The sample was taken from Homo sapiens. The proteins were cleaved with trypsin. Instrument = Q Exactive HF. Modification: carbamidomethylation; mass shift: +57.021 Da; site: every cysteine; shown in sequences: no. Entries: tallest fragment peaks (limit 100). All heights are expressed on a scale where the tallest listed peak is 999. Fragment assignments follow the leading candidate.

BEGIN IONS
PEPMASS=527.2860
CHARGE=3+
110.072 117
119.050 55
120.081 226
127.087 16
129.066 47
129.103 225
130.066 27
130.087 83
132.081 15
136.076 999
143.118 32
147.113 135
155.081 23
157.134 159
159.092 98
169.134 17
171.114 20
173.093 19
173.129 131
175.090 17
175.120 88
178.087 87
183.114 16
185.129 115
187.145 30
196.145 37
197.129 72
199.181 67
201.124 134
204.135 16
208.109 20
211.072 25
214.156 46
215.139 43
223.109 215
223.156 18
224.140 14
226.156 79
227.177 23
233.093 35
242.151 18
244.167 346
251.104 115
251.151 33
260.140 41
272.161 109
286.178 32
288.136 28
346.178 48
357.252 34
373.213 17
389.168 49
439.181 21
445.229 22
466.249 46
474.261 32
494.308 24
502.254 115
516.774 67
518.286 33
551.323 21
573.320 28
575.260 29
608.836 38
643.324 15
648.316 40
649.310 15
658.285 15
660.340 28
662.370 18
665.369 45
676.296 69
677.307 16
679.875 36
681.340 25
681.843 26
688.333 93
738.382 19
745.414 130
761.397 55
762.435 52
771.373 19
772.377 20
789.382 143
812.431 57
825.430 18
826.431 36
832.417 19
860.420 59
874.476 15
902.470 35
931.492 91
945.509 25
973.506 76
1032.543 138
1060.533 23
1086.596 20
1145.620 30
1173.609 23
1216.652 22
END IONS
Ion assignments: 136.076 -> Imm-Y; 244.167 -> y2; 129.103 -> y1-H2O; 223.109 -> a2; 157.134 -> int IA-CO; 1032.543 -> y9; 147.113 -> y1; 201.124 -> int SI; 173.129 -> int SI-CO; 745.414 -> y7; 110.072 -> Imm-H; 251.104 -> b2; 185.129 -> int IA; 272.161 -> int SIA; 159.092 -> Imm-W; 931.492 -> y8; 130.087 -> y1-NH3; 226.156 -> y2-H2O; 197.129 -> int IT-H2O; 516.774 -> y9²⁺; 389.168 -> int GGHH; 346.178 -> b3-H2O; 466.249 -> y8²⁺; 665.369 -> y12²⁺; 215.139 -> int IT; 260.140 -> int TW-CO; 608.836 -> y11²⁺; 233.093 -> b2-H2O; 357.252 -> y3; 251.151 -> int HI; 286.178 -> int AIT; 187.145 -> int IT-CO; 1145.620 -> y10; 573.320 -> y10²⁺; 288.136 -> int TW; 494.308 -> y4; 1216.652 -> y11; 445.229 -> int GHHI; 223.156 -> int HI-CO; 373.213 -> y7²⁺; 183.114 -> int SI-H2O
Hits:
* YSIAITWGGHHIPK (99%)
Matched intensity: 65% | Backbone bonds with an ion: 10 of 13 | Source protein: Filamin-B (FLNB, O75369) | Residues: 523-536